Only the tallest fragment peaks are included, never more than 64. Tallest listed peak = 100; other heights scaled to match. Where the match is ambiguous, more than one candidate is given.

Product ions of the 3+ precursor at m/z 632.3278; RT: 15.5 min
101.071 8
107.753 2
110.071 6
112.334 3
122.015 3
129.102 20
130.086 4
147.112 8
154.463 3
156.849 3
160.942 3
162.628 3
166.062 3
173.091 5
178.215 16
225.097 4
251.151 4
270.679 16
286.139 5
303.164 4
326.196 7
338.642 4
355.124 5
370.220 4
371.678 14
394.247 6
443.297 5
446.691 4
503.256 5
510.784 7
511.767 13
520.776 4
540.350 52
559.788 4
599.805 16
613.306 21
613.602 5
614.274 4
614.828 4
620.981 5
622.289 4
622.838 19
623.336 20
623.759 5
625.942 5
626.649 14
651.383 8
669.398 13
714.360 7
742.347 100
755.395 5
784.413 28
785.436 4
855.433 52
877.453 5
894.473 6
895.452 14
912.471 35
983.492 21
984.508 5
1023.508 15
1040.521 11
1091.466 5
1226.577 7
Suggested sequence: RVNENELQQDEPPAKK (99%)
Theoretical neutral mass: 1893.9545 Da
Precursor error: +3.8 ppm
Explained intensity: 71%
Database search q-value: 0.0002
Order taken from the database: R1-N3, E4-N5, P13-K15
Marked peaks: Q immonium 101.071 | y1-H2O 129.102 | y1-NH3 130.086 | y1 147.112 | y5++ 270.679 | y6-H2O++ 326.196 | b3 370.220 | b6++ 371.678 | int PPAK 394.247 | y4 443.297 | y9-H2O++ 511.767 | y9++ 520.776 | y5 540.350 | b5 613.306 | parent-NH3+++ 626.649 | y6-H2O 651.383 | y6 669.398 | a6 714.360 | b6 742.347 | y7 784.413 | b7 855.433 | y8-H2O 894.473 | y8-NH3 895.452 | y8 912.471 | b8 983.492 | b8 iso1 984.508 | y9-NH3 1023.508 | b10 1226.577

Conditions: Fragment spectra were generated by HCD and measured on Orbitrap Fusion ETD. No biological sample was used; the peptides were synthesised.